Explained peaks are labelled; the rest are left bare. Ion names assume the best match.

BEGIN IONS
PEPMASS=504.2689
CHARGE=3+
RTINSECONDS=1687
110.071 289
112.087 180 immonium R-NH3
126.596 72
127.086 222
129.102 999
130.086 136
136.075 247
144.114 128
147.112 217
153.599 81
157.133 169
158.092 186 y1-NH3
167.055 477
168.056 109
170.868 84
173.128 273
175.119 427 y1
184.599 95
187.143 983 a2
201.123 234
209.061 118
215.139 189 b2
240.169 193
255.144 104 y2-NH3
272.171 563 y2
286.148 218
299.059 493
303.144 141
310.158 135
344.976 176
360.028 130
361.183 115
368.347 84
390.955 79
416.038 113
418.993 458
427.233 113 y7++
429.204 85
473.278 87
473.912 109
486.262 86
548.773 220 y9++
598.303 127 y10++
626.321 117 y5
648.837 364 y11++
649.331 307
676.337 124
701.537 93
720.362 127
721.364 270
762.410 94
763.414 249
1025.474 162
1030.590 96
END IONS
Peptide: TLTVNEARPQEPR [99%]
Modified residues: none
Calculated mass: 1509.7900 Da
Bonds covered: 7 of 12
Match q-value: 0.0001

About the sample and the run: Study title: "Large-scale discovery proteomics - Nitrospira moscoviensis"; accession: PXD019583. The sample derives from Nitrospira moscoviensis. Sample conditions: run type: fraction series; strain: M-1; genome: NZ_CP011801.1; material: cells; medium: NOB mineral salts medium with nitrite; setting: membrane bioreactor, steady state; extract: soluble protein fraction, high pH reversed-phase fractionated; fraction: high pH fraction 4. Proteolysis was carried out with trypsin. Acquisition instrument: Q Exactive.